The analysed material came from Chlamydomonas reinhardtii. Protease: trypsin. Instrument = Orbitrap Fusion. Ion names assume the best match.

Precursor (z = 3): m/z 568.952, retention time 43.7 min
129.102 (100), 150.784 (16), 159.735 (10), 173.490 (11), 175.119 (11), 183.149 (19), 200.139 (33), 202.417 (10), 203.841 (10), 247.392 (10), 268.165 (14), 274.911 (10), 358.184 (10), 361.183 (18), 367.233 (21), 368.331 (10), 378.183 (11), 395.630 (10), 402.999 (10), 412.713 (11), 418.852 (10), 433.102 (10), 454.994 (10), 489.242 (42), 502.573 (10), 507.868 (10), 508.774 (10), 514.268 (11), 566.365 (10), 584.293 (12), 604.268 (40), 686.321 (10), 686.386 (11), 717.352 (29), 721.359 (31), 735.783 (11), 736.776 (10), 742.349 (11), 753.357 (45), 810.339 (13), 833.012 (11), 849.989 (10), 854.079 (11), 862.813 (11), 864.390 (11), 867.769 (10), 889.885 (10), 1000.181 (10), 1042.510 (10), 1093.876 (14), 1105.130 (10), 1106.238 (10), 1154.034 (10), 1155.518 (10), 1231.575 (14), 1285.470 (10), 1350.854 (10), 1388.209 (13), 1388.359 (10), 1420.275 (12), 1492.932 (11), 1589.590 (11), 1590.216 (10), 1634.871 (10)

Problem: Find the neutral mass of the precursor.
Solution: Computed: 1703.834 Da. Method: (m/z − 1.00728) × 3.

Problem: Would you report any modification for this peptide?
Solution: Yes, the peptide carries oxidation on M7 and oxidation on M9.

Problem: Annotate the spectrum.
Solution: 175.119 is y1, 361.183 is y3, 489.242 is y4, 604.268 is y5, 717.352 is y6, 864.390 is y7, 753.357 is y13^2, 502.573 is y13^3, 200.139 is b2, 566.365 is b6, 1231.575 is y11-CH4SO, 721.359 is y13-CH4SO^2, 268.165 is int PIG, 367.233 is int PIGV, 514.268 is int PIGVM[Oxidation]

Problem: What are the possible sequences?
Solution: AKPIGVM[Oxidation]QM[Oxidation]LDQGER (0.99)